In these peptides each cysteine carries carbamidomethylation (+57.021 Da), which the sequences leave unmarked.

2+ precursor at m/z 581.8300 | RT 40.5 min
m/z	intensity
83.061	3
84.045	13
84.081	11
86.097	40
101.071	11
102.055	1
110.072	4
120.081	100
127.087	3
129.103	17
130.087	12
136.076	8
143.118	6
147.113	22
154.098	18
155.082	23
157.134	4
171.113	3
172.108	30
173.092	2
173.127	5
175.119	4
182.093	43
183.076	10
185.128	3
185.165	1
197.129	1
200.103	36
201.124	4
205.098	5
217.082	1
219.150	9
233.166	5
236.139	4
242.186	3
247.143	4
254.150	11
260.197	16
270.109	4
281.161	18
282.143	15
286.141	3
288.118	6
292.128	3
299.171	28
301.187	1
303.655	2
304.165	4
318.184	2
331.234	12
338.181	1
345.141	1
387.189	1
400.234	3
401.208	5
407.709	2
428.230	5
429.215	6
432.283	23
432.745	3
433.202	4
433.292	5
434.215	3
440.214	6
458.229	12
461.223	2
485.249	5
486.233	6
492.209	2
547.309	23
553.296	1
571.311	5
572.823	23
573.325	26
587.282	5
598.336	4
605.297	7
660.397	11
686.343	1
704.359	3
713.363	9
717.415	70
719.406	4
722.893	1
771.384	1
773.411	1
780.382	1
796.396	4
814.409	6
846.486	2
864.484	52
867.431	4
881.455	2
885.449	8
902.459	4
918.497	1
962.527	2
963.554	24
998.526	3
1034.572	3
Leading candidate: QAVFGIDTALK 99%
Matched intensity: 82%
Measured neutral mass: 1161.645 Da
Residues whose order the peaks leave open: Q1-A2
Fragment annotation:
mz,ion
84.045,immonium Q-NH3
84.081,immonium K-NH3
86.097,immonium L/I
101.071,a1
120.081,immonium F
129.103,y1-H2O
130.087,y1-NH3
143.118,internal AV-CO
147.113,y1
155.082,internal TA-H2O
157.134,internal AL-CO
171.113,internal AV
172.108,a2
173.092,internal TA
182.093,b2-H2O
183.076,b2-NH3
185.128,internal AL
200.103,b2
205.098,internal FG
217.082,internal DT
219.150,internal VF-CO
242.186,y2-H2O
247.143,internal VF
260.197,y2
270.109,internal DTA-H2O
281.161,b3-H2O
282.143,b3-NH3
286.141,internal GID
288.118,internal DTA
299.171,b3
304.165,internal VFG
318.184,internal AVF
331.234,y3
387.189,internal GIDT
428.230,b4-H2O
429.215,b4-NH3
432.283,y4
432.745,y8^2
485.249,b5-H2O
486.233,b5-NH3
547.309,y5
572.823,precursor-H2O^2
573.325,precursor-H2O^2 isotope
598.336,b6-H2O
660.397,y6
713.363,b7-H2O
717.415,y7
814.409,b8-H2O
864.484,y8
885.449,b9-H2O
963.554,y9
998.526,b10-H2O

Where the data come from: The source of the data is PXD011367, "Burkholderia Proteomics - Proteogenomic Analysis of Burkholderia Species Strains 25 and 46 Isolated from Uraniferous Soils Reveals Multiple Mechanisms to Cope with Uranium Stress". The sample was obtained from Burkholderia sp. H5.7(2011). Cleaved with trypsin. The experiment used Q Exactive as its mass spectrometer.